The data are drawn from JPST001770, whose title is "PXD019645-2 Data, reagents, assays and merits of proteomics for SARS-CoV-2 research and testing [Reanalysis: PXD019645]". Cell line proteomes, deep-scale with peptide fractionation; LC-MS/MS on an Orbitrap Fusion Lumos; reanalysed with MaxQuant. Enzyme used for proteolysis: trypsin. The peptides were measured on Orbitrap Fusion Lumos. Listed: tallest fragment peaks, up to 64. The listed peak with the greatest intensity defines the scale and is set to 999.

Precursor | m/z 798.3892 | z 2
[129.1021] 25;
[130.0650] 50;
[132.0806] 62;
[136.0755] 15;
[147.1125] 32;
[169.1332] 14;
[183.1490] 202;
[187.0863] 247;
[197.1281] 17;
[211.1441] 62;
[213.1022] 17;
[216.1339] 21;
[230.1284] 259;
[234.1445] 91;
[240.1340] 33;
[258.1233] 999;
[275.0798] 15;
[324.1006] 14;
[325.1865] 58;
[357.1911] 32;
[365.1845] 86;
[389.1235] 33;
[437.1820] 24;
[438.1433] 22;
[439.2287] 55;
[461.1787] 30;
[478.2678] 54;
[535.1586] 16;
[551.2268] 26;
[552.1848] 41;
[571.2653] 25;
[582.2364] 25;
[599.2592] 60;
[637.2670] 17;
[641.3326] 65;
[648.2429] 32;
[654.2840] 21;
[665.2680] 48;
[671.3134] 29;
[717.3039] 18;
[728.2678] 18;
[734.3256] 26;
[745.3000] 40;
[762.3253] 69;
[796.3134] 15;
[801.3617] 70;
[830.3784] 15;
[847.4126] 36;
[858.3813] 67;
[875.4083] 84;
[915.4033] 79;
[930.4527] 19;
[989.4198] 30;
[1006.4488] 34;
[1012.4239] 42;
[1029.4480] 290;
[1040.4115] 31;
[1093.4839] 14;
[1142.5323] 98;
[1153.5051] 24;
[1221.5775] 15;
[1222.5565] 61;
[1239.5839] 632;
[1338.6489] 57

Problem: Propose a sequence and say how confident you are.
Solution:
1. AWVPINNC[+57.0215]YLMSK (firm)

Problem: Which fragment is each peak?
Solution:
b_2	258.1233
y_10	1239.5839
y_8	1029.4480
a_2	230.1284
int PI-CO	183.1490
y_9	1142.5323
y_2	234.1445
y_3	365.1845
y_7	915.4033
y_6	801.3617
int PINNC[+57.0215]Y	762.3253
y_5	641.3326
int PI	211.1441
y_10-NH3	1222.5565
int PINNC[+57.0215]	599.2592
int PIN	325.1865
y_11	1338.6489
int PINN	439.2287
y_4	478.2678
y_8-NH3	1012.4239
int NNC[+57.0215]Y	552.1848
int NNC[+57.0215]	389.1235
b_3	357.1911
y_1	147.1125
int NC[+57.0215]YL	551.2268
y_1-H2O	129.1021
int C[+57.0215]YL	437.1820
int NC[+57.0215]Y	438.1433
y_2-H2O	216.1339
int VP	197.1281
Y immonium	136.0755
int NC[+57.0215]	275.0798
y_10-H2O	1221.5775
int VP-CO	169.1332
int C[+57.0215]Y	324.1006

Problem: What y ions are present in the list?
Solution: y1, y2, y3, y4, y5, y6, y7, y8, y9, y10 and y11.